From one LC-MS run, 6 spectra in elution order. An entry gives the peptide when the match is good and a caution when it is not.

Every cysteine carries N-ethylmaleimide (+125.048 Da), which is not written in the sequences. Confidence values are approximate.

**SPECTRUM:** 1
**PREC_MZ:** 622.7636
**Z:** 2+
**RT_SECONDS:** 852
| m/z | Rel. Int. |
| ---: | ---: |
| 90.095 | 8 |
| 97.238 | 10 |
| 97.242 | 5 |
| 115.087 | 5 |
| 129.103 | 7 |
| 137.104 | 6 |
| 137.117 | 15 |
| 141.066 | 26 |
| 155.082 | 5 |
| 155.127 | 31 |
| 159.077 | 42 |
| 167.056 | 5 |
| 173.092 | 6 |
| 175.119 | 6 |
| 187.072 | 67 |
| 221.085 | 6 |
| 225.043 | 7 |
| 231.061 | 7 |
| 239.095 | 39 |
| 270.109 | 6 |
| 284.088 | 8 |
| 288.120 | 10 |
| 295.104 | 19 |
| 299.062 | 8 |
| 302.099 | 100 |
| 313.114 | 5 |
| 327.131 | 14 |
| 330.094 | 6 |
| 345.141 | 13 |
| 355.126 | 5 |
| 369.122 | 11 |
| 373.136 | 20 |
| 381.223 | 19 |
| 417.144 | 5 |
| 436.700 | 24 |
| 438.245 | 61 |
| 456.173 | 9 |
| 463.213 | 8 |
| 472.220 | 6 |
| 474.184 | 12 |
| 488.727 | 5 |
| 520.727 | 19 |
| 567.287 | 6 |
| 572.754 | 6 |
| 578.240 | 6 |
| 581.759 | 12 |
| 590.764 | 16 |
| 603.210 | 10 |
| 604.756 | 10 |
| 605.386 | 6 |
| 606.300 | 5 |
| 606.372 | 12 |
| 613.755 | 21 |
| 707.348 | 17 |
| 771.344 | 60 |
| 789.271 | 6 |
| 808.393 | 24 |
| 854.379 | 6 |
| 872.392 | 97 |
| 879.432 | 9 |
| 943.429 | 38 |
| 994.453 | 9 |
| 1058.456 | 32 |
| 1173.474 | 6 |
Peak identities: 302.099 [b3+], 872.392 [y8+], 187.072 [b2+], 438.245 [y4+], 771.344 [y7+], 159.077 [a2+], 943.429 [y9+], 1058.456 [y10+], 155.127 [y1+], 436.700 [y8++], 808.393 [y8-CH4SO+], 613.755 [parent-H2O++], 373.136 [b4+], 520.727 [y10-H2O++], 381.223 [y3+], 707.348 [y7-CH4SO+], 590.764 [parent-CH4SO++], 137.117 [y1-H2O+], 345.141 [a4+], 474.184 [b5+], 603.210 [b6-H2O+], 288.120 [int DAT], 879.432 [y9-CH4SO+], 994.453 [y10-CH4SO+], 456.173 [b5-H2O+], 284.088 [b3-H2O+], 463.213 [y9-H2O++], 231.061 [int DD], 567.287 [y5+], 854.379 [y8-H2O+], 173.092 [int AT], 789.271 [b8-H2O+], 578.240 [y11-H2O++], 270.109 [int DAT-H2O], 1173.474 [y11+], 472.220 [y9++], 155.082 [int GP], 606.300 [y6-H2O+], 355.126 [b4-H2O+]
Likeliest peptide: ADDATM[+15.9949]GEGPEK[+8.0142] (near certain, 99%)
Modifications: oxidation on M6 and a heavy SILAC label on K12; Share of listed intensity explained: 78%; Backbone bonds with an ion: 9 of 11

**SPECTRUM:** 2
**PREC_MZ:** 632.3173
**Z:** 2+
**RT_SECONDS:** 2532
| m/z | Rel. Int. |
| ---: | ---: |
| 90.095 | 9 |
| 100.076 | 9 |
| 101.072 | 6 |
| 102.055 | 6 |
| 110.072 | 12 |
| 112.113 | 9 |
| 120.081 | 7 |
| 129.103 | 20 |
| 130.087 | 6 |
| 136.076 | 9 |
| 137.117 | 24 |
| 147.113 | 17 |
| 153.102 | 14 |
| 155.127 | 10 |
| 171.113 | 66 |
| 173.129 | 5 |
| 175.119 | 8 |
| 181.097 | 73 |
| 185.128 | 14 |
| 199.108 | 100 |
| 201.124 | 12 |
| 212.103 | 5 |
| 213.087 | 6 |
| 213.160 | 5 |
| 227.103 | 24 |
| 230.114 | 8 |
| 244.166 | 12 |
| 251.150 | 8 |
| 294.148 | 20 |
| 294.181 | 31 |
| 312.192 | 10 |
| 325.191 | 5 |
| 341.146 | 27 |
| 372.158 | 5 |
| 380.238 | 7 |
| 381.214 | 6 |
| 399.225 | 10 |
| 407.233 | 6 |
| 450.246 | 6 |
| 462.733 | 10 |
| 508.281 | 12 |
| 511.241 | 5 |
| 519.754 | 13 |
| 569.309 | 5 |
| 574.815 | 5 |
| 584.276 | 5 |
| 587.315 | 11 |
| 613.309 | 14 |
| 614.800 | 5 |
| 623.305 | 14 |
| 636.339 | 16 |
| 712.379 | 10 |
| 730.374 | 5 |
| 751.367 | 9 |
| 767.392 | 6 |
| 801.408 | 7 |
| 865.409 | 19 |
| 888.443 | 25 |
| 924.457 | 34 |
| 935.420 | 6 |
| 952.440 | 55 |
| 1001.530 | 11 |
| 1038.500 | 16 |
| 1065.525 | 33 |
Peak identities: 199.108 [b2+], 181.097 [b2-H2O+], 171.113 [a2+], 952.440 [y9+], 1065.525 [y10+], 294.181 [b3-H2O+], 888.443 [y9-CH4SO+], 294.148 [y2+], 129.103 [y1-H2O+], 865.409 [y8+], 147.113 [y1+], 636.339 [y6+], 623.305 [parent-H2O++], 508.281 [y4+], 201.124 [int IS], 1001.530 [y10-CH4SO+], 312.192 [b3+], 399.225 [b4+], 751.367 [y7+], 230.114 [int GAT], 801.408 [y8-CH4SO+], 935.420 [y9-NH3+], 130.087 [y1-NH3+], 381.214 [b4-H2O+], 407.233 [y3+], 212.103 [int GAT-H2O], 173.129 [int IS-CO]
Likeliest peptide: [+26.0157]-ATISNDGATIM[+15.9949]K (very likely, 85%)
Modifications: an acetaldehyde adduct on the N-terminus and oxidation on M11; Share of listed intensity explained: 61%; Backbone bonds with an ion: 9 of 11

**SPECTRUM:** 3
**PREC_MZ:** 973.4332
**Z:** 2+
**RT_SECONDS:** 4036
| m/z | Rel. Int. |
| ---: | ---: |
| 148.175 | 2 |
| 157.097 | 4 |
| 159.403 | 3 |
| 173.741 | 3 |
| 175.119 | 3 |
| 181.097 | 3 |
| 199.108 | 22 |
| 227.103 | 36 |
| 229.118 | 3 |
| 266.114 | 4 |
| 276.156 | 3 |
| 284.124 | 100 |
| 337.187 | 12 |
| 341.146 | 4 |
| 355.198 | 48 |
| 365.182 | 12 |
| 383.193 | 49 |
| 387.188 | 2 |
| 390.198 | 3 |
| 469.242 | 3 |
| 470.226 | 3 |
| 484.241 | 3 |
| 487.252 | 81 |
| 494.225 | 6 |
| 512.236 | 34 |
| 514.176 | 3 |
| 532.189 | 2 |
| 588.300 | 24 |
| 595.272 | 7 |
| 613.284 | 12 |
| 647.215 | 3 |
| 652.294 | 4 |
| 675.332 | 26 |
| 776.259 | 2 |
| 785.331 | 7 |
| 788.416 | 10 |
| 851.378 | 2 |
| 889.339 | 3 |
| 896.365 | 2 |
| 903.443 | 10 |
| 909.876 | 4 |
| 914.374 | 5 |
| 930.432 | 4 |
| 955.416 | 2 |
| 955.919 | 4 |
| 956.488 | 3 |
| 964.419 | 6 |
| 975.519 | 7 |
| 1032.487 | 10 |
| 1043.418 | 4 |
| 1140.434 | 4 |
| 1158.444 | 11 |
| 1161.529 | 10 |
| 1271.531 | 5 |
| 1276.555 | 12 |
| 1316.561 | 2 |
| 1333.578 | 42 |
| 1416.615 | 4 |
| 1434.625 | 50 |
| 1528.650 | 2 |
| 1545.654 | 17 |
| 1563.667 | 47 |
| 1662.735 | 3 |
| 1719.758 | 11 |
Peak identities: 284.124 [b3+], 487.252 [y4+], 1434.625 [y13+], 383.193 [b4+], 355.198 [a4+], 1563.667 [y14+], 1333.578 [y12+], 227.103 [b2+], 512.236 [b5+], 675.332 [y6+], 588.300 [y5+], 199.108 [a2+], 1545.654 [y14-H2O+], 613.284 [b6+], 1276.555 [y11+], 365.182 [b4-H2O+], 1719.758 [y16+], 1158.444 [b11+], 903.443 [y8+], 1161.529 [y10+], 788.416 [y7+], 1032.487 [y9+], 595.272 [b6-H2O+], 785.331 [b8+], 964.419 [parent-H2O++], 494.225 [b5-H2O+], 1271.531 [b12+], 914.374 [b9+], 341.146 [int PNE], 266.114 [b3-H2O+], 652.294 [b7-H2O+], 1416.615 [y13-H2O+], 1043.418 [b10+], 157.097 [int GV], 1140.434 [b11-H2O+], 484.241 [a5+], 276.156 [y2+], 470.226 [y4-NH3+], 390.198 [y3+], 229.118 [int VE], 1662.735 [y15+], 469.242 [y4-H2O+], 1316.561 [y12-NH3+], 851.378 [y16-H2O++], 896.365 [b9-H2O+], 387.188 [int GVET]
Likeliest peptide: [+26.0157]-EAGVETGDEEDLSTPNEK (very likely, 90%)
Modifications: an acetaldehyde adduct on the N-terminus; Share of listed intensity explained: 92%; Backbone bonds with an ion: 15 of 17

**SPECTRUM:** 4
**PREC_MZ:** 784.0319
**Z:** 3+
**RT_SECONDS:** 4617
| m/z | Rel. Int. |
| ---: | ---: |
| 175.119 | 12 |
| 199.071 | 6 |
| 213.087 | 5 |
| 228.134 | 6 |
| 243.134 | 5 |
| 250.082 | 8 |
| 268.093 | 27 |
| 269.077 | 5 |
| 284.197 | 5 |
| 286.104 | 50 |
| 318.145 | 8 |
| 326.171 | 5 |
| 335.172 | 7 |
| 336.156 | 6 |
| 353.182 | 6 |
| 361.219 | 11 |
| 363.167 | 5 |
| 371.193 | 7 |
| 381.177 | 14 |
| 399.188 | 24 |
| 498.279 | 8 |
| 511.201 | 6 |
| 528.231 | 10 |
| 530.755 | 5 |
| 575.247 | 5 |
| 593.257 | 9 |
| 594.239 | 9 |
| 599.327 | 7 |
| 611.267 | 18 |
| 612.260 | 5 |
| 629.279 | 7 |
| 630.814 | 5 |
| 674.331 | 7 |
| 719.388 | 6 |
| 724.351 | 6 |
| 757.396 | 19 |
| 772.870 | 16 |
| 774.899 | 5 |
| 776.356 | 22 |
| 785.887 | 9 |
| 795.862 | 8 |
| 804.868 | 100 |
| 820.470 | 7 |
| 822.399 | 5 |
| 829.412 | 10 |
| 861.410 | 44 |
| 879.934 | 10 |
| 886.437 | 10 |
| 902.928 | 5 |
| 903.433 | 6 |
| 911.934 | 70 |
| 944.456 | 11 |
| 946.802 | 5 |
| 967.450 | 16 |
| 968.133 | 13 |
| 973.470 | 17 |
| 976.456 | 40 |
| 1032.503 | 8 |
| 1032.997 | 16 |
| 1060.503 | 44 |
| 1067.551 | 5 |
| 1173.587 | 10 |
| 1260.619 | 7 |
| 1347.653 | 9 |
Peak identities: 804.868 [y16++], 911.934 [y18++], 286.104 [b2+], 861.410 [y17++], 1060.503 [y10+], 976.456 [y19++], 268.093 [b2-H2O+], 399.188 [b3+], 776.356 [y15++], 757.396 [y7+], 611.267 [b5-H2O+], 973.470 [y9+], 967.450 [y19-H2O++], 1032.997 [y20++], 772.870 [y16-CH4SO++], 381.177 [b3-H2O+], 175.119 [y1+], 361.219 [y3+], 944.456 [y19-CH4SO++], 886.437 [y8+], 879.934 [y18-CH4SO++], 1173.587 [y11+], 528.231 [b4+], 829.412 [y17-CH4SO++], 1347.653 [y13+], 795.862 [y16-H2O++], 498.279 [y4+], 674.331 [y13++], 1260.619 [y12+], 599.327 [y5+], 371.193 [a3+], 629.279 [b5+], 903.433 [y18-H2O++ isotope], 228.134 [int NL], 724.351 [b6-H2O+], 511.201 [b4-NH3+], 269.077 [b2-NH3+], 630.814 [y12++], 243.134 [int LE], 902.928 [y18-H2O++], 530.755 [y10++]
Likeliest peptide: [+42.0106]-ENLETLGGM[+15.9949]SSISSEGTTHSVR (likely, 75%)

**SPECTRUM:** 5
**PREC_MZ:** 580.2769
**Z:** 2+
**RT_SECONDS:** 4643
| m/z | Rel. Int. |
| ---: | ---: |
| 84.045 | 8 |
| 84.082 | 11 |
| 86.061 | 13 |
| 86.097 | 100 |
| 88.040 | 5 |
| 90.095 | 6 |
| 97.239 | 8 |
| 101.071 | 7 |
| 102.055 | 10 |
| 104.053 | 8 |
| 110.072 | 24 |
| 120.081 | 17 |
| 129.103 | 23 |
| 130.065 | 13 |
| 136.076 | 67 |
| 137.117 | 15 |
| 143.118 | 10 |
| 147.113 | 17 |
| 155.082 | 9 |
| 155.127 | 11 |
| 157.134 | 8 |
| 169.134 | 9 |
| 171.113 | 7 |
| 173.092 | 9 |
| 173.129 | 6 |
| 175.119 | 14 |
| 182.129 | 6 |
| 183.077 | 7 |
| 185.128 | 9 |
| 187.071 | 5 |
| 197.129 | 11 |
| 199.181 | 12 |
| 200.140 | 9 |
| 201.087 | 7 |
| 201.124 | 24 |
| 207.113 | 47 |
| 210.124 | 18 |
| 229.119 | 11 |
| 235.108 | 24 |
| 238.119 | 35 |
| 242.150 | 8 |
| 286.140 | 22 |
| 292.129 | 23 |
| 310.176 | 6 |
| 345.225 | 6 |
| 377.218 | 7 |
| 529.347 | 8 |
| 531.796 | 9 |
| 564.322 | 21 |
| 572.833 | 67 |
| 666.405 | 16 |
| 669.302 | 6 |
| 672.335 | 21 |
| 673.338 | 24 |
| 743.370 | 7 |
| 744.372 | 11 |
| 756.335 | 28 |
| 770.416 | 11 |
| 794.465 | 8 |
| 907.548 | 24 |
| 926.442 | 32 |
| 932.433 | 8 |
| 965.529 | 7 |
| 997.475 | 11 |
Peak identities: 86.097 [Imm-L/I], 201.124 [a2+], 286.140 [b3+], 672.335 [y6+], 120.081 [Imm-F], 229.119 [b2+], 102.055 [Imm-E], 185.128 [y1+], 84.045 [Imm-E-H2O], 104.053 [Imm-M], 743.370 [y7+], 88.040 [a1+]
Likeliest peptide: DLGMAPGGEFR[+10.0083] (likely, 65%)

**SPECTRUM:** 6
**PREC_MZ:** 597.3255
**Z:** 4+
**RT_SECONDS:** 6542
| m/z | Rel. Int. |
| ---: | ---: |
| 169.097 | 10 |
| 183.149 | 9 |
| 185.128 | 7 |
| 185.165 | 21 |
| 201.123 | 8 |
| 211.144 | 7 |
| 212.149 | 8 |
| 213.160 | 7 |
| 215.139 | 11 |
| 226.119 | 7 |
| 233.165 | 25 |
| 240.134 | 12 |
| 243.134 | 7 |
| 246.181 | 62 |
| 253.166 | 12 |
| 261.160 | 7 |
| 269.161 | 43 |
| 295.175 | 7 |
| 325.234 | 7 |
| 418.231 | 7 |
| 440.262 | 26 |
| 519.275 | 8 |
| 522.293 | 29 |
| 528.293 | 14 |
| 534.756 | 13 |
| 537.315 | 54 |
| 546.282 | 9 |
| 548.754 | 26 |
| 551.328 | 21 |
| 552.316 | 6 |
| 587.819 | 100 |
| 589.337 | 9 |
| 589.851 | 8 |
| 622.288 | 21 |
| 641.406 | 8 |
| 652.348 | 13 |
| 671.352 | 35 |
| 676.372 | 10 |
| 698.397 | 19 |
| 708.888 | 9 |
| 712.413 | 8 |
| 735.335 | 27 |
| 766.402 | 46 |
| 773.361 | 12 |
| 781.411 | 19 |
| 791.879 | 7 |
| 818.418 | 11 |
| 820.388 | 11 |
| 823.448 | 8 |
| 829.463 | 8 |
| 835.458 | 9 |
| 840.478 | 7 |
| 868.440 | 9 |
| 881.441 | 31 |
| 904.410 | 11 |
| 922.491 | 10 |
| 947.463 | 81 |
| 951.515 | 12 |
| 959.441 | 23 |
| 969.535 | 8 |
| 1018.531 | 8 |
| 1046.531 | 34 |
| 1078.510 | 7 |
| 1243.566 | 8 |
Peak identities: 537.315 [y5+], 269.161 [y5++], 440.262 [y4+], 676.372 [y13-NH3++], 868.440 [b16++], 969.535 [y18++]
Likeliest peptide: AM[+15.9949]TKDNNLLGKFELSGIPPAPR at M+1 (toss-up, 55%)

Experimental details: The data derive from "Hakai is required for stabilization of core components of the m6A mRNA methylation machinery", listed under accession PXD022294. Material from Drosophila melanogaster was analysed. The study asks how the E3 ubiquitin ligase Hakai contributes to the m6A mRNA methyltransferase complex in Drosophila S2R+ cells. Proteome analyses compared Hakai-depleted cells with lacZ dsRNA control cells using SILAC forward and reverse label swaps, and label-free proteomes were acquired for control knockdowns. Sample details: strain: S2R+; material: cells; silac mix: Hakai knockdown (heavy) vs lacZ control knockdown (light), forward. Cleavage enzyme: trypsin. Fragmentation: HCD; instrument: Q Exactive Plus.